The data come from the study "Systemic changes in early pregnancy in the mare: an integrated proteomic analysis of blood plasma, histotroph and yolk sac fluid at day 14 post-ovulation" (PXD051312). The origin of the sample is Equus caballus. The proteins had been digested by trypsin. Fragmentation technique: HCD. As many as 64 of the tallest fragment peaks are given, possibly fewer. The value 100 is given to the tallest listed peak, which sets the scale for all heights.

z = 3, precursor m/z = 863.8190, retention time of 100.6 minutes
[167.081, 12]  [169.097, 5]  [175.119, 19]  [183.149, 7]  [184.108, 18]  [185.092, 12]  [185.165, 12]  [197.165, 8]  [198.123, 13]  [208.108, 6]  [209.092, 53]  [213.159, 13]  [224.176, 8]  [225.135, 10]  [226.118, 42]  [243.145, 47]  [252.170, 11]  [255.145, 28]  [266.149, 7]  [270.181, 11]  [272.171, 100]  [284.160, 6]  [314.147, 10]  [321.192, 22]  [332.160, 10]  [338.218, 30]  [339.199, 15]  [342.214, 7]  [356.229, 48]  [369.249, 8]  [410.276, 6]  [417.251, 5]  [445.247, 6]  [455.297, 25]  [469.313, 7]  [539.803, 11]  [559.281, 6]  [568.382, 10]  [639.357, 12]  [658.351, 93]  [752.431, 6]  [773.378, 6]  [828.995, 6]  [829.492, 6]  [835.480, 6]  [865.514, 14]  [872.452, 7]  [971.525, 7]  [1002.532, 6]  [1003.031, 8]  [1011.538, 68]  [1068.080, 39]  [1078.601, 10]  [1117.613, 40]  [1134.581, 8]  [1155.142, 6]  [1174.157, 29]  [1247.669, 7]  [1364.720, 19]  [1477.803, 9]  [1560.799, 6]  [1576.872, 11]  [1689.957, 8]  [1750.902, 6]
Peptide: NKLVLPSFISSRIYVVDVGTEPR
Estimated confidence: very high, 99%
Mods: none
Molecular formula: C118H193N31O34
Mass error: +1.0 ppm
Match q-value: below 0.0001
Explained peaks: 272.171 y2, 658.351 y6, 1011.538 y18^2+, 356.229 b3, 243.145 b2, 226.118 b2-NH3, 1117.613 y20^2+, 1068.080 y19^2+, 338.218 b3-H2O, 1174.157 y21^2+, 255.145 y2-NH3, 455.297 b4, 175.119 y1, 339.199 b3-NH3, 213.159 LV internal, 167.081 PS-H2O internal, 185.165 LV-CO internal, 185.092 PS internal, 568.382 b5, 225.135 b2-H2O, 332.160 PSF internal, 1134.581 y10, 1003.031 y18-NH3^2+, 872.452 y8, 971.525 y9, 1247.669 y11, 773.378 y7, 559.281 y5, 1560.799 y14-NH3, 1002.532 y18-H2O^2+, 445.247 LPSF internal